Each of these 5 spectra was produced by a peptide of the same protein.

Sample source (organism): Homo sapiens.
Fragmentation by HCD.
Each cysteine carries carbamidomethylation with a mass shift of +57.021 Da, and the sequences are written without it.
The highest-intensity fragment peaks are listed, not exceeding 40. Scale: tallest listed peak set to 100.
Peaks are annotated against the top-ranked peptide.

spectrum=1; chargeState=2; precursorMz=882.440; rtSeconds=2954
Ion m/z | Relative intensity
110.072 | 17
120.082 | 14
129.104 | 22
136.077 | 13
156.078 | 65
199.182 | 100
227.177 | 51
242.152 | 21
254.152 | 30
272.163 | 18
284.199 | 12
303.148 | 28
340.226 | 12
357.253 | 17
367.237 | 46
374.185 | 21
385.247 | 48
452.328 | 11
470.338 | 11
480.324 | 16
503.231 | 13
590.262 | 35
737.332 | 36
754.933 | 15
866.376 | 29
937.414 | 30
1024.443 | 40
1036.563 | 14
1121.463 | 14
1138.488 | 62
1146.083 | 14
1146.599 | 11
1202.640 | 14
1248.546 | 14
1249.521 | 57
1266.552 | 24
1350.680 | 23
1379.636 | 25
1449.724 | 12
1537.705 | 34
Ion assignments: a2 199.182 | y1 156.078 | y10 1138.488 | y11-17 1249.521 | b2 227.177 | b4 385.247 | b4-18 367.237 | y9 1024.443 | y6 737.332 | y5 590.262 | y14 1537.705 | int(IGT-18) 254.152 | y8 937.414 | y7 866.376 | y2 303.148 | y12 1379.636 | y11 1266.552 | int(LQ) 242.152 | y3 374.185 | int(IGT) 272.163 | a4 357.253 | imm H 110.072 | b5-18 480.324 | y10-17 1121.463 | y11-18 1248.546 | imm F 120.082 | y4 503.231 | b3 284.199
Best candidate: IIGTLQNSAEFSEAFH (confidence 0.99)

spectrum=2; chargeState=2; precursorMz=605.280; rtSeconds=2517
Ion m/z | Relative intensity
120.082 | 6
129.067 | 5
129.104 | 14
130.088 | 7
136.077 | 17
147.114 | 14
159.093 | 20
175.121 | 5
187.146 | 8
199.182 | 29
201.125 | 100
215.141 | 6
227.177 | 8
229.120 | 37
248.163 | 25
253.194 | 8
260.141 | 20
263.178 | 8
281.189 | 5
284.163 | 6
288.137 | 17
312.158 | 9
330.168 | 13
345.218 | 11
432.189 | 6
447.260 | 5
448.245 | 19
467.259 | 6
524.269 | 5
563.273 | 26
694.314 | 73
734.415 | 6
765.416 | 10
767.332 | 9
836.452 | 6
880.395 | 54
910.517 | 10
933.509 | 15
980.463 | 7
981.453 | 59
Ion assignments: a2 201.125 | y6 694.314 | y8 981.453 | y7 880.395 | b2 229.120 | y5 563.273 | y2 248.163 | int(TW-28) 260.141 | imm W 159.093 | y4 448.245 | int(TW) 288.137 | y1 147.114 | y1-18 129.104 | b3 330.168 | b3-18 312.158 | int(LT-28) 187.146 | y1-17 130.088 | y7-17^2+ 432.189 | int(LT) 215.141
Best candidate: DLTWMDAETK (confidence 0.99)

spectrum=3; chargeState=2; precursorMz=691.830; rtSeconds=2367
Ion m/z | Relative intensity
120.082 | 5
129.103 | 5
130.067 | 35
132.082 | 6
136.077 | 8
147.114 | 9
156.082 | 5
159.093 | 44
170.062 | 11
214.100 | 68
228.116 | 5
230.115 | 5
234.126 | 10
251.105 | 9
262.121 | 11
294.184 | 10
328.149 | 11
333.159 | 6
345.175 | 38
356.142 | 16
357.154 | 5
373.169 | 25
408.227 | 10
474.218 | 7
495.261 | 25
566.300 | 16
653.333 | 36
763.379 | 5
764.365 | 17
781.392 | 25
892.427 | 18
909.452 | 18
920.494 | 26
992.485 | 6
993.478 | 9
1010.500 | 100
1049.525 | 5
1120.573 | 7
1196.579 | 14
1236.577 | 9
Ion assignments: y9 1010.500 | imm W 159.093 | a2 345.175 | y6 653.333 | b2 373.169 | y7 781.392 | y4 495.261 | y8 909.452 | y8-17 892.427 | y7-17 764.365 | y5 566.300 | y10 1196.579 | int(NF) 262.121 | int(NF-28) 234.126 | y2 294.184 | y3 408.227 | y9-17 993.478 | y1 147.114 | b3 474.218 | y9-18 992.485 | y1-18 129.103 | y7-18 763.379 | imm F 120.082 | int(TQ) 230.115
Best candidate: WWTQQSASNFK (confidence 0.99)

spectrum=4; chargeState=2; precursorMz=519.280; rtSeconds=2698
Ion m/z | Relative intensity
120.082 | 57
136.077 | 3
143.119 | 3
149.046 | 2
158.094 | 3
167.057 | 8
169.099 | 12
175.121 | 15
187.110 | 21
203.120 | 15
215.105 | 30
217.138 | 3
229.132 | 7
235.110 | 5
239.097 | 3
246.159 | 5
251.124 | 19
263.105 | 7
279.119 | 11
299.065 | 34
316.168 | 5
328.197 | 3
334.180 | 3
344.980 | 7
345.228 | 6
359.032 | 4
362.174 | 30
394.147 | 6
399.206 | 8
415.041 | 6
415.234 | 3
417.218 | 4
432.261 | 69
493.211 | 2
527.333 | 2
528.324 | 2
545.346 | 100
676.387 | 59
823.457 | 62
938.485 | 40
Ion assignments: y5 545.346 | y4 432.261 | y7 823.457 | y6 676.387 | imm F 120.082 | y8 938.485 | b2 215.105 | b3 362.174 | a2 187.110 | int(FM-28) 251.124 | y1 175.121 | int(FM) 279.119 | int(DF) 263.105 | y2-17 229.132 | y3 345.228 | int(DFM) 394.147 | y2 246.159 | int(DF-28) 235.110 | y4-17 415.234 | y1-17 158.094 | a3 334.180 | y5-17 528.324 | y5-18 527.333 | b4 493.211
Best candidate: VDFMISVAR (confidence 0.99)

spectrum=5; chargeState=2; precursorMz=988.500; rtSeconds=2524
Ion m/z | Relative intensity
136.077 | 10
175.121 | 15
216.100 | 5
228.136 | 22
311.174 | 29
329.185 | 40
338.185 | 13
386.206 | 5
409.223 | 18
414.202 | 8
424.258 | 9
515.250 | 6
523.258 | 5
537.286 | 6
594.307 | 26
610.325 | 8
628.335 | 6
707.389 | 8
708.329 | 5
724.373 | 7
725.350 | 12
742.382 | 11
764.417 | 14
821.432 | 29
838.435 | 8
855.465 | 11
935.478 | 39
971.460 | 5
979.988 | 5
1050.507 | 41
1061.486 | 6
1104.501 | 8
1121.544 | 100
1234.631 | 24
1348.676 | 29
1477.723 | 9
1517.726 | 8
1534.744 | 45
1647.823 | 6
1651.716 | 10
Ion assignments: y11 1121.544 | y15 1534.744 | y10 1050.507 | b3 329.185 | y9 935.478 | y13 1348.676 | y8 821.432 | b3-18 311.174 | y5 594.307 | y12 1234.631 | b2 228.136 | y3 409.223 | y1 175.121 | y7 764.417 | y2 338.185 | b7-17 725.350 | b8 855.465 | b7 742.382 | imm Y 136.077 | b4-18 424.258 | y14 1477.723 | int(LGEN) 414.202 | y6 707.389 | y15-17 1517.726 | b6-18 610.325 | b8-17 838.435 | b7-18 724.373 | y4 537.286 | b6 628.335 | y16 1647.823 | int(NTLG) 386.206 | p-17^2+ 979.988 | int(NT) 216.100
Best candidate: INTLGENIADNGGLGQAYR (confidence 0.99)

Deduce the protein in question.
Neprilysin (MME, P08473).

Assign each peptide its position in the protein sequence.
VDFMISVAR (246-254), DLTWMDAETK (457-466), WWTQQSASNFK (606-616), INTLGENIADNGGLGQAYR (642-660), IIGTLQNSAEFSEAFH (719-734).

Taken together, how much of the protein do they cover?
65 of 750 residues (9%).